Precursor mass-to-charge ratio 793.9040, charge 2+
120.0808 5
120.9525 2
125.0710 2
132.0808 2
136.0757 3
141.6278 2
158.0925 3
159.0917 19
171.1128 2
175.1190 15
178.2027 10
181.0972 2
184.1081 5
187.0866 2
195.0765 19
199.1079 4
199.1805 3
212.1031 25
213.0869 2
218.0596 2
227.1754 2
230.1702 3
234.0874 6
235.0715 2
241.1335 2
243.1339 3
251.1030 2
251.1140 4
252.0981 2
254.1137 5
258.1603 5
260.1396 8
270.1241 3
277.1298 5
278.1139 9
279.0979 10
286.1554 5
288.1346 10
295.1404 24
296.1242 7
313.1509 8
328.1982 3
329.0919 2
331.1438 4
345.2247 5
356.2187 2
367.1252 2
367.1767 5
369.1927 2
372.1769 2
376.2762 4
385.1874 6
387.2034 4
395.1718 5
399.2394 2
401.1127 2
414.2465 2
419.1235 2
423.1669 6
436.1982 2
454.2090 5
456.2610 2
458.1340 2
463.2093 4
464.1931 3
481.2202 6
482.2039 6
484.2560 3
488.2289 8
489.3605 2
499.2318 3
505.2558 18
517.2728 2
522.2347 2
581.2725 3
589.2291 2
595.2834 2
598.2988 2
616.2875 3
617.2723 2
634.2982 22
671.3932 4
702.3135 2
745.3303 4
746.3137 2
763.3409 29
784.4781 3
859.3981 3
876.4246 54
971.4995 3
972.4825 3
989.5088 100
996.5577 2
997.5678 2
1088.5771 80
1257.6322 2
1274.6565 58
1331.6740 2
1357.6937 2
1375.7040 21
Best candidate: NPTWVLLEEC(+57.02)GLR (99%)
Modifications: carbamidomethylation on C10 | Chemical formula: C70H111N19O21S | Error: +0.7 ppm | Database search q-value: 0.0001 | From protein: Gasdermin-D (Gsdmd, Q9D8T2) | Position in protein: 439-451 | Observed mass: 1585.793 Da | Order taken from the database: N1-P2, G11-L12
Matched peaks: y1 (175.1190), y3 (345.2247), y4 (505.2558), y5 (634.2982), y6 (763.3409), y7 (876.4246), y8 (989.5088), y9 (1088.5771), y10 (1274.6565), y11 (1375.7040), b2 (212.1031), b3 (313.1509), b4 (499.2318), b5 (598.2988), y1-NH3 (158.0925), y3-NH3 (328.1982), y4-NH3 (488.2289), y5-H2O (616.2875), y5-NH3 (617.2723), y6-H2O (745.3303), y6-NH3 (746.3137), y7-NH3 (859.3981), y8-H2O (971.4995), y8-NH3 (972.4825), y10-NH3 (1257.6322), y11-H2O (1357.6937), b2-NH3 (195.0765), b3-H2O (295.1404), b3-NH3 (296.1242), b4-H2O (481.2202), b4-NH3 (482.2039), b5-NH3 (581.2725), a2 (184.1081), int(GL) (171.1128), int(PT-H2O) (181.0972), int(PT) (199.1079), int(LL-CO) (199.1805), int(C(+57.02)G) (218.0596), int(LL) (227.1754), int(LE) (243.1339), int(WV-CO) (258.1603), int(TW-CO) (260.1396), int(TW-H2O) (270.1241), int(WV) (286.1554), int(TW) (288.1346), int(C(+57.02)GL) (331.1438), int(LLE) (356.2187), int(PTW-H2O) (367.1767), int(TWV-H2O) (369.1927), int(LEE) (372.1769), int(PTW) (385.1874), int(TWV) (387.2034), int(WVL) (399.2394), int(EEC(+57.02)-H2O) (401.1127), int(EEC(+57.02)) (419.1235), int(PTWV) (484.2560), immonium W (159.0917)

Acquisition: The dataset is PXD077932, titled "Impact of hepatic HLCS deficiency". Sampled organism(s): Mus musculus. Conditions of this sample: run type: fraction series; material: liver; genotype: Hlcs floxed; time: 24 h fasted; tmt mix: eGFP-injected control and iCre-injected Hlcs liver knockout; fraction: 19. Digestion: trypsin. Precursors were fragmented using HCD; instrument: Orbitrap Fusion Lumos.